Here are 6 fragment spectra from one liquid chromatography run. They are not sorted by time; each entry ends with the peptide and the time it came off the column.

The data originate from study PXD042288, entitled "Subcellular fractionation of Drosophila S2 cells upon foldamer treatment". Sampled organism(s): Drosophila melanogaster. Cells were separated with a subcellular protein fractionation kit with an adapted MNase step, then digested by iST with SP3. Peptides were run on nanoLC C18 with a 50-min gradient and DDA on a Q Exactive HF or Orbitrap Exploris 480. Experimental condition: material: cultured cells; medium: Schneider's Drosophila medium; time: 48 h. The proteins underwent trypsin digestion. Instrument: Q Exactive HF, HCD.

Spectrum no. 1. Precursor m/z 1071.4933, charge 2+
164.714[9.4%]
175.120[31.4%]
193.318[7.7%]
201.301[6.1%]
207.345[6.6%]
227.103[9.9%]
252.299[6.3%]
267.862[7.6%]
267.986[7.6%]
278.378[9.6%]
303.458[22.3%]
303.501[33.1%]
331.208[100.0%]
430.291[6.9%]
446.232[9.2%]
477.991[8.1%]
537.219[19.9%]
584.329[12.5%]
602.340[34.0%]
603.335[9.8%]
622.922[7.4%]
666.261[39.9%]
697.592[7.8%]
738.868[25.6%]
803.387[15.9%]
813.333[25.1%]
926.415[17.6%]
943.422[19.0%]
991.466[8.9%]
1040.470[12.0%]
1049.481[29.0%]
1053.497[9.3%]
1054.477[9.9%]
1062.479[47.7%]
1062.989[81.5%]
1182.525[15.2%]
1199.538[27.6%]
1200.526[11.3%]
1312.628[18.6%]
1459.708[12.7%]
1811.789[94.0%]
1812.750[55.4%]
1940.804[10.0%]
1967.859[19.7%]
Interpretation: [+42.0106]-TTYEEFIQQNEDRDGVR
Match confidence: secure, 99%
Also possible: none found
Ion assignments: y1 +R (175.120); y3 +GV (331.208); y4 +D (446.232); y5 +R (602.340); y12^2+ (738.868); y13^2+ +E (803.387); b4 (537.219); b5 +E (666.261); b6 +F (813.333); b7 +I (926.415); b8 +Q (1054.477); b9 +Q (1182.525); b14 (1811.789); b16 +GV (1967.859); y5-H2O (584.329); y8-NH3 (943.422); y10-NH3 (1199.538); y11-NH3 (1312.628); y12-NH3 (1459.708); y16-NH3^2+ (991.466); b2-H2O (227.103); prec-H2O^2+ (1062.479); prec-NH3^2+ (1062.989)
Eluted at 52.7 min

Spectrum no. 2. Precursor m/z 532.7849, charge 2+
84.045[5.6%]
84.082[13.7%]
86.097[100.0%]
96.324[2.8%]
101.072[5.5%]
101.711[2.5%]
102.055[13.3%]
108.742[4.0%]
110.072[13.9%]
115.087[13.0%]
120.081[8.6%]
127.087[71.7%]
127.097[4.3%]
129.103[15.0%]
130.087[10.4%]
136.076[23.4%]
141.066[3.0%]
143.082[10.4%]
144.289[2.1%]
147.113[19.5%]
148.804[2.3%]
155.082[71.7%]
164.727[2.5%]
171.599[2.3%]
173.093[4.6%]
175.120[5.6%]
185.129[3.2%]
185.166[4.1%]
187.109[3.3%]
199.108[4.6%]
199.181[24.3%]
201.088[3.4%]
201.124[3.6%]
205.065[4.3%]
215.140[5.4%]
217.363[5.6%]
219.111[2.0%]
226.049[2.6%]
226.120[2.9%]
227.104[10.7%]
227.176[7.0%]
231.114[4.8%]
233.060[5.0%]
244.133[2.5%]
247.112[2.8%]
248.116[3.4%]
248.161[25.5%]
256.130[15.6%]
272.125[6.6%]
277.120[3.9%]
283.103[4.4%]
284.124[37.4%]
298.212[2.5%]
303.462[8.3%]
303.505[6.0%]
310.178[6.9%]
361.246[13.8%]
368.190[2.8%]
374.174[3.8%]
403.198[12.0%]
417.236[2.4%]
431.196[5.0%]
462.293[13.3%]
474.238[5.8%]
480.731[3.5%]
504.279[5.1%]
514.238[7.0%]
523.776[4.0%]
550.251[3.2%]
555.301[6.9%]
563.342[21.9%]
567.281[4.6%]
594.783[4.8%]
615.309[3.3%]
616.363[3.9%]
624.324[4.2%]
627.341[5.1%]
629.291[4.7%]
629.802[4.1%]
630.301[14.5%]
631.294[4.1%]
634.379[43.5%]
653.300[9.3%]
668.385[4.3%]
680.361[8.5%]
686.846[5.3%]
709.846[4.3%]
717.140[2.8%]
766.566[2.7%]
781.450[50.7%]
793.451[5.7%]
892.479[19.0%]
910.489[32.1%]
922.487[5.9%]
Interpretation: GPEFATTLTK
Match confidence: secure, 99%
Also possible: none found
Ion assignments: y1 +K (147.113); y2 +T (248.161); y3 +L (361.246); y4 +T (462.293); y5 +T (563.342); y6 +A (634.379); y7 +F (781.450); y8 +E (910.489); y9^2+ +P (504.279); b2 +GP (155.082); b3 +E (284.124); b4 +F (431.196); y1-H2O (129.103); y1-NH3 (130.087); y6-H2O (616.363); y8-H2O (892.479); a2 (127.087); a3 (256.130); a4 (403.198); prec-H2O^2+ (523.776); internal-AT (173.093); internal-PE-CO (199.108); internal-TL (215.140); internal-FA (219.111); internal-PE (227.104); internal-EF (277.120); internal-PEF (374.174); internal-TTLT (417.236); immonium E-H2O (84.045); immonium K-NH3 (84.082); immonium L/I (86.097); immonium E (102.055); immonium F (120.081)
Eluted at 38.4 min

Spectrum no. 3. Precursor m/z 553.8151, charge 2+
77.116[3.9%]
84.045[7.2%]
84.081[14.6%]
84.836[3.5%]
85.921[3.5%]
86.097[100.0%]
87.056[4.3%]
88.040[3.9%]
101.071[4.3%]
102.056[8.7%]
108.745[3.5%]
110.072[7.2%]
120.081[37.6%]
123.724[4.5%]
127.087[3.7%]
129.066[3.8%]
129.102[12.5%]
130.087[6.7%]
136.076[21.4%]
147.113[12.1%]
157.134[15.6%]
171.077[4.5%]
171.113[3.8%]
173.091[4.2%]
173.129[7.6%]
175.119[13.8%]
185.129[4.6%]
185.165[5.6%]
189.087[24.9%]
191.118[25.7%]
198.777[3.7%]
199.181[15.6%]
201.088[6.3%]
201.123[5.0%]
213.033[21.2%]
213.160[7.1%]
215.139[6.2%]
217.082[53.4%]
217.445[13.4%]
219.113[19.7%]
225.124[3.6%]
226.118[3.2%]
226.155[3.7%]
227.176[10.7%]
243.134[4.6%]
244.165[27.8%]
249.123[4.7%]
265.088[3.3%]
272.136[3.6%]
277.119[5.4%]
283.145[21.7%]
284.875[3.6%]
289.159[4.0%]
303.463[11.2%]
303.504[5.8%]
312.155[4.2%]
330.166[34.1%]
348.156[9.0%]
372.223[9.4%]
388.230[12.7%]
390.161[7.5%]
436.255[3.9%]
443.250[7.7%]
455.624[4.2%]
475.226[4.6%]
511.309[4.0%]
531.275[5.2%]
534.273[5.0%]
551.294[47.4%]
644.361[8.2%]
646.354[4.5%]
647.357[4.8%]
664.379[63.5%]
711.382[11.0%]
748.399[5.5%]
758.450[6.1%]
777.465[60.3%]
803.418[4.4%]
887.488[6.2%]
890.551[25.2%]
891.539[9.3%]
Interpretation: SEILLYVNR
Match confidence: secure, 99%
Also possible: none found
Ion assignments: y1 +R (175.119); y2 +N (289.159); y3 +V (388.230); y4 +Y (551.294); y5 +L (664.379); y6 +L (777.465); y7 +I (890.551); b2 +SE (217.082); b3 +I (330.166); b4 +L (443.250); y2-NH3 (272.136); y4-NH3 (534.273); y5-NH3 (647.357); b3-H2O (312.155); a2 (189.087); internal-IL-CO (199.181); internal-EI-CO (215.139); internal-EI-H2O (225.124); internal-IL (227.176); internal-EI (243.134); immonium E-H2O (84.045); immonium L/I (86.097); immonium N (87.056); immonium E (102.056); immonium Y (136.076)
Eluted at 46.7 min

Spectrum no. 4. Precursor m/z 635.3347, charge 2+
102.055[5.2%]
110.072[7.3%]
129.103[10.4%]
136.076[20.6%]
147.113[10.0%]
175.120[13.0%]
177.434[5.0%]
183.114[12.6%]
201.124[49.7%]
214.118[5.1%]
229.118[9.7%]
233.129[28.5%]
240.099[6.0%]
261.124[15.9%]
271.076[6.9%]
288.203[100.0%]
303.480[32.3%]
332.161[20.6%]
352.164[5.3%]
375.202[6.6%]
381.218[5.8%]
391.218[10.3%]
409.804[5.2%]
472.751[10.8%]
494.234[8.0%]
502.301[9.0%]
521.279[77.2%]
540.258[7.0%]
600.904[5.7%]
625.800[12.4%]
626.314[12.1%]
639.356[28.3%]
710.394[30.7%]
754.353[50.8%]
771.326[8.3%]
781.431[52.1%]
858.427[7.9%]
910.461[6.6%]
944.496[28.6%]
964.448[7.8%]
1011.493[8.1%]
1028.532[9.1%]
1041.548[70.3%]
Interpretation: EVPYAAHVDIR
Match confidence: secure, 99%
Also possible: none found
Ion assignments: y1 +R (175.120); y2 +I (288.203); y4 +VD (502.301); y5 +H (639.356); y6 +A (710.394); y7 +A (781.431); y7^2+ (391.218); y8 +Y (944.496); y8^2+ (472.751); y9 +P (1041.548); y9^2+ (521.279); b2 +EV (229.118); b9-H2O (964.448); a1 (102.055); a2 (201.124); internal-PY-CO (233.129); internal-PY (261.124); internal-PYA (332.161); internal-HVD (352.164); internal-PYAAH (540.258); immonium H (110.072); immonium Y (136.076)
Eluted at 37.5 min

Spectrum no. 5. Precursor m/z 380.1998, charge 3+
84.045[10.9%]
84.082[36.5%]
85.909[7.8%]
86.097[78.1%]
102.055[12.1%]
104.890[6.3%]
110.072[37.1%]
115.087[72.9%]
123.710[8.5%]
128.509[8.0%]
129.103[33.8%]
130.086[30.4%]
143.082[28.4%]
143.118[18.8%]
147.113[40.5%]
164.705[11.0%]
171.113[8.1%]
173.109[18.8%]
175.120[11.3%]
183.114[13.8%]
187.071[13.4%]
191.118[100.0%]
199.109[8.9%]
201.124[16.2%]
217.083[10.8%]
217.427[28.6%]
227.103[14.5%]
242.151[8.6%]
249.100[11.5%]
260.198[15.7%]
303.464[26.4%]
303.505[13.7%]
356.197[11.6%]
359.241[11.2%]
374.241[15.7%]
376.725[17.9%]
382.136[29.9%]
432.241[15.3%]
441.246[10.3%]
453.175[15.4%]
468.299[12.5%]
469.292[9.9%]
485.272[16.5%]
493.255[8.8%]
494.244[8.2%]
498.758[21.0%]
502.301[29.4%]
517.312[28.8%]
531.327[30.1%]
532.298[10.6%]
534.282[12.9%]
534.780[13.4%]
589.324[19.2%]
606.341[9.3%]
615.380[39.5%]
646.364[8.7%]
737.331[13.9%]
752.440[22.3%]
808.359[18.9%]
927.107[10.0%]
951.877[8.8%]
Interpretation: AADEHLQNLK
Match confidence: secure, 99%
Also possible: none found
Ion assignments: y1 +K (147.113); y2 +L (260.198); y3 +N (374.241); y4 +Q (502.301); y5 +L (615.380); y6 +H (752.440); y6^2+ (376.725); y7^2+ +E (441.246); y8^2+ +D (498.758); y9^2+ +A (534.282); b2 +AA (143.082); y1-H2O (129.103); y1-NH3 (130.086); y4-NH3 (485.272); y7-H2O^2+ (432.241); a2 (115.087); internal-AD (187.071); internal-LQ (242.151); internal-DEH (382.136); internal-ADEH (453.175); internal-HLQN (493.255); immonium E-H2O (84.045); immonium K-NH3 (84.082); immonium L/I (86.097); immonium E (102.055); immonium H (110.072); y9^2+ isotope (534.780)
Eluted at 27.1 min

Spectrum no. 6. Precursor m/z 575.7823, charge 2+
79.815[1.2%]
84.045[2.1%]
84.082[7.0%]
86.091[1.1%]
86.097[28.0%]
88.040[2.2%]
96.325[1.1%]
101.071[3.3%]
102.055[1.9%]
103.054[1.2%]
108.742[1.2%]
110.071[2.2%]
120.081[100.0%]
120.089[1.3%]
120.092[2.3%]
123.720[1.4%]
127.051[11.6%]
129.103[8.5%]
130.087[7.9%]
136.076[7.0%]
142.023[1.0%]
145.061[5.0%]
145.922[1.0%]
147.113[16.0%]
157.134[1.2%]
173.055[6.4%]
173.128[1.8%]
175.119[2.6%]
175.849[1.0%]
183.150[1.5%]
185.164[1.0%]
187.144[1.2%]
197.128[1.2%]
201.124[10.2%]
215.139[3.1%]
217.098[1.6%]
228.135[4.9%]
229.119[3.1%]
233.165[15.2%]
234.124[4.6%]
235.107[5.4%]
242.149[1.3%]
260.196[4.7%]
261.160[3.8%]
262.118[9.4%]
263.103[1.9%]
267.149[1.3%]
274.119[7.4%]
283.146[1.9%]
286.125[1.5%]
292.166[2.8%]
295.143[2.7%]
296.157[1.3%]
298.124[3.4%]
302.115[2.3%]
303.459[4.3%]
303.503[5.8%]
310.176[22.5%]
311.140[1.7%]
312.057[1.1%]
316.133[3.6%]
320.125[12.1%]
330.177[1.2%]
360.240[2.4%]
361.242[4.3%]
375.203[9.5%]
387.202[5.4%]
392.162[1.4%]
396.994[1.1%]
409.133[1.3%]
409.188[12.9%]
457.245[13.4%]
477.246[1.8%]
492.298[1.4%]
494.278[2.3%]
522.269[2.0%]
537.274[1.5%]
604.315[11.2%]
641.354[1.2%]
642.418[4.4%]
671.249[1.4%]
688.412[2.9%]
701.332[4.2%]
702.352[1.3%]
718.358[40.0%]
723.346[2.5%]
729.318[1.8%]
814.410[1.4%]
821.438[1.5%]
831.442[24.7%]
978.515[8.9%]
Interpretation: GDFLNFFYK
Match confidence: secure, 99%
Also possible: none found
Ion assignments: y1 +K (147.113); y2 +Y (310.176); y3 +F (457.245); y4 +F (604.315); y5 +N (718.358); y6 +L (831.442); y7 +F (978.515); b2 +GD (173.055); b3 +F (320.125); y1-H2O (129.103); y1-NH3 (130.087); y2-H2O (292.166); y5-NH3 (701.332); y6-NH3 (814.410); b3-H2O (302.115); a2 (145.061); internal-LN (228.135); internal-FL-CO (233.165); internal-NF-CO (234.124); internal-DF-CO (235.107); internal-FL (261.160); internal-NF (262.118); internal-DF (263.103); internal-FF-CO (267.149); internal-FY-CO (283.146); internal-FF (295.143); internal-FY (311.140); internal-FLN (375.203); internal-NFF (409.188); internal-FLNF (522.269); immonium K-NH3 (84.082); immonium L/I (86.097); immonium D (88.040); immonium F (120.081); immonium Y (136.076)
Eluted at 61.4 min